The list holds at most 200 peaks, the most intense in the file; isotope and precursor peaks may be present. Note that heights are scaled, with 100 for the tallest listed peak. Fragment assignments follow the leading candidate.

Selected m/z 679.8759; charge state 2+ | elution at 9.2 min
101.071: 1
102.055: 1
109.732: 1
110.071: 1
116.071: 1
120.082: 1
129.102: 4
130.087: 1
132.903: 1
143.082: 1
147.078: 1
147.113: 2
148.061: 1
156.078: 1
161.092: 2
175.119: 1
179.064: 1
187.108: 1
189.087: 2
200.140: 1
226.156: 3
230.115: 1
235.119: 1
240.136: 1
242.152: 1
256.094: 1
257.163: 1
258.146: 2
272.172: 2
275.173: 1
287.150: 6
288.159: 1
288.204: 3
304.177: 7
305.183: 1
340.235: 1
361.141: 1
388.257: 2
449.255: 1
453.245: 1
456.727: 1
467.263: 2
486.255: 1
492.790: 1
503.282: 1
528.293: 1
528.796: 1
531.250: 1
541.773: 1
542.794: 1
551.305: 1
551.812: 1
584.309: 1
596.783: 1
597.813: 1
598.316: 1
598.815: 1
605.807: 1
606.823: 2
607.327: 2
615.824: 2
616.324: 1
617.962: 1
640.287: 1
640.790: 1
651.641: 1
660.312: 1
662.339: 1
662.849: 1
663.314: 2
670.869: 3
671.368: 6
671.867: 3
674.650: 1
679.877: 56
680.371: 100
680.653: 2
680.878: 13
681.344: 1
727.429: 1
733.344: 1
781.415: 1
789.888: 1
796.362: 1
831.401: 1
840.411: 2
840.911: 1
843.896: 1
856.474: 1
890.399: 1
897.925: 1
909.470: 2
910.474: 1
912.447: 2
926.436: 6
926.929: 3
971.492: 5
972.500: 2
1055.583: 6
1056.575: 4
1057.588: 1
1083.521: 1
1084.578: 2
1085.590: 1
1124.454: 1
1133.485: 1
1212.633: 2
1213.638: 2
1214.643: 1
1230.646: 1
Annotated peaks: 679.877 = precursor²⁺; 304.177 = b(2); 671.368 = precursor-NH3²⁺; 287.150 = b(2)-NH3; 1055.583 = y(9); 971.492 = b(8); 129.102 = y(1)-H2O; 671.867 = precursor-NH3²⁺+i; 670.869 = precursor-H2O²⁺; 606.823 = b(10)²⁺; 1212.633 = b(10); 388.257 = y(3); 1084.578 = b(9); 972.500 = b(8)+i; 147.113 = y(1); 607.327 = b(10)²⁺+i; 258.146 = y(2)-NH3; 1213.638 = b(10)+i; 856.474 = b(7); 1085.590 = b(9)+i; 130.087 = y(1)-NH3; 257.163 = y(2)-H2O; 275.173 = y(2); 528.293 = y(9)²⁺; 528.796 = y(9)²⁺+i; 598.815 = b(10)-NH3²⁺+i; 1214.643 = b(10)+2i; 486.255 = b(8)²⁺; 598.316 = b(10)-NH3²⁺; 542.794 = b(9)²⁺; 503.282 = y(4); 120.082 = immonium F; 102.055 = immonium E; 597.813 = b(10)-H2O²⁺; 242.152 = int. LQ; 305.183 = b(2)+i; 101.071 = immonium Q
Possible sequences:
* FRPPTEKDLQK: 0.95
Mods: none
Theoretical neutral mass: 1357.7354 Da
Precursor mass error: +1.4 ppm
Intensity explained: 40%
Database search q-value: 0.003
Measured neutral mass: 1357.737 Da
Order not shown by the fragments: F1-R2, P3-K7

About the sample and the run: Protease: trypsin. Instrument: Orbitrap Exploris 480 (fragmentation by HCD).